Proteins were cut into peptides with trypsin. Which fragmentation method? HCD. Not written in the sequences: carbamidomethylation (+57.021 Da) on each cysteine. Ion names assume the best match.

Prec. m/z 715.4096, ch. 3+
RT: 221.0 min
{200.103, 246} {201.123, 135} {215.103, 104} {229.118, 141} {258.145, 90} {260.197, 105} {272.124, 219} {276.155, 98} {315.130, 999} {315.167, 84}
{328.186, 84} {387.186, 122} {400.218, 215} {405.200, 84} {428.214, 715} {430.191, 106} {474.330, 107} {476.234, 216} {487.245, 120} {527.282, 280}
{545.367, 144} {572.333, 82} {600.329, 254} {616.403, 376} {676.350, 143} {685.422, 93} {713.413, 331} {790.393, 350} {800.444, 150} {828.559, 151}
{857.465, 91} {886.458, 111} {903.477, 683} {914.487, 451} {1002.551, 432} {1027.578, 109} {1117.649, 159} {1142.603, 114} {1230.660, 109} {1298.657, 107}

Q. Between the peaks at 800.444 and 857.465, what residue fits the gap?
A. The residue mass of glycine (G) is 57.021, which matches the gap of 57.021.

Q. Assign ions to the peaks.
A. 260.197 is y2; 474.330 is y4; 545.367 is y5; 616.403 is y6; 828.559 is y8; 1117.649 is y11; 487.245 is b4; 600.329 is b5; 713.413 is b6; 800.444 is b7; 857.465 is b8; 914.487 is b9; 1027.578 is b10; 1142.603 is b11; 1298.657 is b13-18; 572.333 is a5; 685.422 is a6; 258.145 is internal LSG; 315.167 is internal LSGG

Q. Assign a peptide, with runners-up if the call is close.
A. RIGCLLSGGLDSSLVAATLLK (99%)

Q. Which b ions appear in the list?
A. b4, b5, b6, b7, b8, b9, b10 and b11.

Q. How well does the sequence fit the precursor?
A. Error in ppm: +1.6 (calculated m/z 715.4084).